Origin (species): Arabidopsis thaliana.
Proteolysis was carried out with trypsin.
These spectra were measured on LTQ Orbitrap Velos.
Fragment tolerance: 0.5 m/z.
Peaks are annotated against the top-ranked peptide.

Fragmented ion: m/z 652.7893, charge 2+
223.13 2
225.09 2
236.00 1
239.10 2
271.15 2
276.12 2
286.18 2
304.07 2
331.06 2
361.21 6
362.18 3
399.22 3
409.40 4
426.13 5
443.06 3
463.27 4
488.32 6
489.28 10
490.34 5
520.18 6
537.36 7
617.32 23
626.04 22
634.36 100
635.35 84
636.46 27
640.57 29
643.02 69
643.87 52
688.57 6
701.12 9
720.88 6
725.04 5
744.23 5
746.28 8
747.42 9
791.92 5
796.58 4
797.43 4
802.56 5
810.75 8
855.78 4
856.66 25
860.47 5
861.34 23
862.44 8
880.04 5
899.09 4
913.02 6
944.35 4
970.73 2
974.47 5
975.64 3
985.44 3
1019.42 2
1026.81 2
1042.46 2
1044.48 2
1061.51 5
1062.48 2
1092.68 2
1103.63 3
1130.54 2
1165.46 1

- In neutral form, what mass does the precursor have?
  1303.564 Da, i.e. (m/z − 1.00728) × 2.

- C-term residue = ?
  Arginine (R)

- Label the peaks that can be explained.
  361.21 = y3; 489.28 = y4; 617.32 = y5; 746.28 = y6; 861.34 = y7; 974.47 = y8; 1061.51 = y9; 331.06 = b4; 944.35 = b9; 1130.54 = b11; 426.13 = b5-H2O; 862.44 = y7 isotope; 975.64 = y8 isotope; 1062.48 = y9 isotope

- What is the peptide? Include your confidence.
  #1 GGESLDEQQGER, 0.99

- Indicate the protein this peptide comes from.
  BEL1-like homeodomain protein 10 (BLH10, Q9FXG8), residues 313 to 324 (shared; other genes: 2).

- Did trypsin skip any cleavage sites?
  None present.